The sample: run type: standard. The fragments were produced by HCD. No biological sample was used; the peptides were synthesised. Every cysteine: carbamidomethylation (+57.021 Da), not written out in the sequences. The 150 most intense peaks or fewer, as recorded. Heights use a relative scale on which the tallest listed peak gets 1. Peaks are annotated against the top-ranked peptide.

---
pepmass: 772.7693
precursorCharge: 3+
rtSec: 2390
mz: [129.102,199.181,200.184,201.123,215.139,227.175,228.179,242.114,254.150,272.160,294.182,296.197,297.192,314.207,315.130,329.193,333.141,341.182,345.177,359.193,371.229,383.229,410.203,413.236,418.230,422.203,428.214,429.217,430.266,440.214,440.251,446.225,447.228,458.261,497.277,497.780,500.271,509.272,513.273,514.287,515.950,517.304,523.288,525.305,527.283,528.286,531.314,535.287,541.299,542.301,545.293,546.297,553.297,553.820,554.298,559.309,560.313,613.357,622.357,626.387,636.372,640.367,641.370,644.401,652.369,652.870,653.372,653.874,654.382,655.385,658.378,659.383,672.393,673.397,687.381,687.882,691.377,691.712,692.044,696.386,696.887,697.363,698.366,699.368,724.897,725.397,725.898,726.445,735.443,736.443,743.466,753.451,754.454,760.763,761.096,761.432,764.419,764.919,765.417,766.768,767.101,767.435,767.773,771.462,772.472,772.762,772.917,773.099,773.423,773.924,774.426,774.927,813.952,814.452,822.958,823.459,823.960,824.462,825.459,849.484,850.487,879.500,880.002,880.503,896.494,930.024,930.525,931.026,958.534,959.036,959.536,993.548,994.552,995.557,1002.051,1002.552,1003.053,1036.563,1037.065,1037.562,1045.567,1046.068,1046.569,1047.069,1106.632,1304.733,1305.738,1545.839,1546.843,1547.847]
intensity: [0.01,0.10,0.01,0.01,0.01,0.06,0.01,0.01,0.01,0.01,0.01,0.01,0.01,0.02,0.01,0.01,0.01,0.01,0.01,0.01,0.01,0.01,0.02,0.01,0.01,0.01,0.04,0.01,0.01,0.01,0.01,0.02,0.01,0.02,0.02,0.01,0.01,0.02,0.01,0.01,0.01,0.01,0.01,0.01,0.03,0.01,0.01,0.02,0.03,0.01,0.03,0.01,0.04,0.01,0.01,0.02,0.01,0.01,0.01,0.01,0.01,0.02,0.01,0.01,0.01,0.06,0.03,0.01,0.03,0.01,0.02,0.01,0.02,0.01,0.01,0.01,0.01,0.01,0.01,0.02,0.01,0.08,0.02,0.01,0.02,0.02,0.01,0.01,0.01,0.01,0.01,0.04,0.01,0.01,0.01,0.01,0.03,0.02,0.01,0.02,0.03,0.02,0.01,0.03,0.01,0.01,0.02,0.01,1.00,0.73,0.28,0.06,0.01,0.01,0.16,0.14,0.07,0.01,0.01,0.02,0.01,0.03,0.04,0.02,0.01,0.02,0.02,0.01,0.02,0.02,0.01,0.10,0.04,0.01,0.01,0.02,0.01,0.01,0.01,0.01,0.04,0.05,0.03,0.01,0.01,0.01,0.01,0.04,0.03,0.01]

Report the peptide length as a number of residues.
A total of 24 residues.

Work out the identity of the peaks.
329.193 y3+, 513.273 y5+, 697.363 y7+, 413.236 y8++, 896.494 y9+, 993.548 y10+, 497.277 y10++, 1106.632 y11+, 553.820 y11++, 1304.733 y13+, 652.870 y13++, 696.386 y14++, 724.897 y15++, 1545.839 y16+, 822.958 y17++, 879.500 y18++, 930.024 y19++, 958.534 y20++, 1002.051 y21++, 1045.567 y22++, 227.175 b2+, 314.207 b3+, 458.261 b5+, 559.309 b6+, 672.393 b7+, 687.381 y14-H2O++, 764.419 y16-H2O++, 813.952 y17-H2O++, 1036.563 y22-H2O++, 296.197 b3-H2O+, 383.229 b4-H2O+, 440.251 b5-H2O+, 541.299 b6-H2O+, 753.451 b8-H2O+, 199.181 a2+, 430.266 a5+, 531.314 a6+, 644.401 a7+, 766.768 p-H2O+++, 767.101 p-NH3+++, 201.123 int(LS), 215.139 int(TL), 242.114 int(PGS), 254.150 int(VPG), 272.160 int(GTL), 297.192 int(PAK), 333.141 int(SSGT), 341.182 int(VPGS), 345.177 int(LSSG), 359.193 int(SGTL), 371.229 int(GTLV), 440.214 int(PGSPT), 553.297 int(PGSPTL), 200.184 a2+ isotope, 228.179 b2+ isotope, 497.780 y10++ isotope, 542.301 b6-H2O+ isotope, 554.298 int(PGSPTL) isotope, 560.313 b6+ isotope, 653.372 y13++ isotope, 653.874 y13++ 2nd isotope, 673.397 b7+ isotope, 687.882 y14-H2O++ isotope, 696.887 y14++ isotope, 698.366 y7+ isotope, 699.368 y7+ 2nd isotope, 725.397 y15++ isotope, 725.898 y15++ 2nd isotope, 754.454 b8-H2O+ isotope, 764.919 y16-H2O++ isotope, 765.417 y16-H2O++ 2nd isotope, 767.435 p-NH3+++ isotope, 767.773 p-NH3+++ 2nd isotope, 814.452 y17-H2O++ isotope, 823.459 y17++ isotope, 823.960 y17++ 2nd isotope, 824.462 y17++ 3rd isotope, 880.002 y18++ isotope, 880.503 y18++ 2nd isotope, 930.525 y19++ isotope, 931.026 y19++ 2nd isotope, 959.036 y20++ isotope, 959.536 y20++ 2nd isotope, 994.552 y10+ isotope, 995.557 y10+ 2nd isotope, 1002.552 y21++ isotope, 1003.053 y21++ 2nd isotope, 1037.065 y22-H2O++ isotope, 1037.562 y22-H2O++ 2nd isotope, 1046.068 y22++ isotope, 1046.569 y22++ 2nd isotope, 1047.069 y22++ 3rd isotope, 1305.738 y13+ isotope, 1546.843 y16+ isotope, 1547.847 y16+ 2nd isotope

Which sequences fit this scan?
1. LLSSGTLVPGSPTLPAKPSPSPGR, very strong

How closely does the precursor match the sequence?
Theoretical m/z 772.7689; mass error +0.5 ppm.

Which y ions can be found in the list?
y3, y5, y7, y8, y9, y10, y11, y13, y14, y15, y16, y17, y18, y19, y20, y21 and y22.